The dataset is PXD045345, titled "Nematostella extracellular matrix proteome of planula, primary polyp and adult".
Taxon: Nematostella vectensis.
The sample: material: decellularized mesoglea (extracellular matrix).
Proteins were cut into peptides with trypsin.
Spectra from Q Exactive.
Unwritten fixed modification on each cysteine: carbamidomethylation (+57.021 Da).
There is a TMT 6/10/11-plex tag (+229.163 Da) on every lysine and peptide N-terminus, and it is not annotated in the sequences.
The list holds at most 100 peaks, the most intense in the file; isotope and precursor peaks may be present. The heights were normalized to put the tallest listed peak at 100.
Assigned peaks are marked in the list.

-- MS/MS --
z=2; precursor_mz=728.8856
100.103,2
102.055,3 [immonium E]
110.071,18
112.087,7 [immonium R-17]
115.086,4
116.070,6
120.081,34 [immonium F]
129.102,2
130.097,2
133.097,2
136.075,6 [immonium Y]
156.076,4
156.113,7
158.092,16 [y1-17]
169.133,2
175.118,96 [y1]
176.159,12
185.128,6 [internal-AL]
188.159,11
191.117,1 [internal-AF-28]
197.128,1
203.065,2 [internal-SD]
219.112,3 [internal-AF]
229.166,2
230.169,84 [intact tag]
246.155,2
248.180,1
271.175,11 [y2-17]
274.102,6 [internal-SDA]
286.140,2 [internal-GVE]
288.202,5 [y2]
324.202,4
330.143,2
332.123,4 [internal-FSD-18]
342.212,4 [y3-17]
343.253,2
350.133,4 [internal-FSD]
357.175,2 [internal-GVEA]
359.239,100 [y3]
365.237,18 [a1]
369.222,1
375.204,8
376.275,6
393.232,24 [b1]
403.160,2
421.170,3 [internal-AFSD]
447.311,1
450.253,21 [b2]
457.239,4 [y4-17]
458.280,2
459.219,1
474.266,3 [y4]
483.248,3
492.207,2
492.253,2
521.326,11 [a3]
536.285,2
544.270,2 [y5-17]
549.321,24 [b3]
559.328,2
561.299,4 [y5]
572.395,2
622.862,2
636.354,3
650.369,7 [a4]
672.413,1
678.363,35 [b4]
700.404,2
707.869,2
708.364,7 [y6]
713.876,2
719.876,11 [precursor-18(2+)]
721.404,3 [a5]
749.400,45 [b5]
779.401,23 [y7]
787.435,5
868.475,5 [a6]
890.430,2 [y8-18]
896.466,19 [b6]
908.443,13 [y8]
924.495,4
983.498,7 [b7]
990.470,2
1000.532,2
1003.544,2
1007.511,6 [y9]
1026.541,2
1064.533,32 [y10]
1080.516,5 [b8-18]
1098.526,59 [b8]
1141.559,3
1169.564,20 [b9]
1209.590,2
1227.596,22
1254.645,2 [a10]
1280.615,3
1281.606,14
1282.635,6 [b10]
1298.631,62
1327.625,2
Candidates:
1) YGVEAFSDALR | high
Modified residues: only the fixed ones
Calculated mass: 1455.7561 Da
Mass error: +0.4 ppm
Backbone bonds with an ion: 10 of 10
Measured neutral mass: 1455.757 Da
Residues the ladder does not order: none